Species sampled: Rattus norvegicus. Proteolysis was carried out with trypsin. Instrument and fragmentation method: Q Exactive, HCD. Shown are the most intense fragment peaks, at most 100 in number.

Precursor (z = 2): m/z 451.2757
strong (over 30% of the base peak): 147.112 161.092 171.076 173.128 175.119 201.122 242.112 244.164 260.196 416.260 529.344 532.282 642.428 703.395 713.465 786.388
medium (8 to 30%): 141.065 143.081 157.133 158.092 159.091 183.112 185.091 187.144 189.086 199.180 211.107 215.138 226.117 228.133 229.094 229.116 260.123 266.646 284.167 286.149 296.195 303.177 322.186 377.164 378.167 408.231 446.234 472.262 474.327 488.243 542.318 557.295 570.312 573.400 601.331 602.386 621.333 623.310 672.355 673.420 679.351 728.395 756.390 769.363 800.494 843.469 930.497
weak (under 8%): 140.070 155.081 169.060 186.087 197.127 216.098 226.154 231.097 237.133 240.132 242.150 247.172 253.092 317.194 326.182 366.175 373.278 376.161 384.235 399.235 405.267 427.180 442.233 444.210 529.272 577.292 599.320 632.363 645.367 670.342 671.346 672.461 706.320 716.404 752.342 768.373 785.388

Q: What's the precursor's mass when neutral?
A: Subtract 1.00728 from the m/z and multiply the result by 2: 900.537 Da.

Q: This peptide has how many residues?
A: 8 residues long.

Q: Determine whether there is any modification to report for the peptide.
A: No, none to report.

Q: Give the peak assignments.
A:
y1	175.119
y2	303.177
y3	416.260
y4	529.344
y5	642.428
y6	713.465
y7	800.494
b2	189.086
b3	260.123
y1-NH3	158.092
y2-NH3	286.149
y3-NH3	399.235
b2-H2O	171.076
b3-H2O	242.112
a2	161.092

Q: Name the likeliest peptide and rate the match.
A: TSAIIIQR
Estimated probability: 99%
Probably mixed in: ANKLDHVVTIIK (3+), giving y1 147.112, b2 186.087, y2 260.196, y3 373.278, y4 474.327, y6 672.461, b6 679.351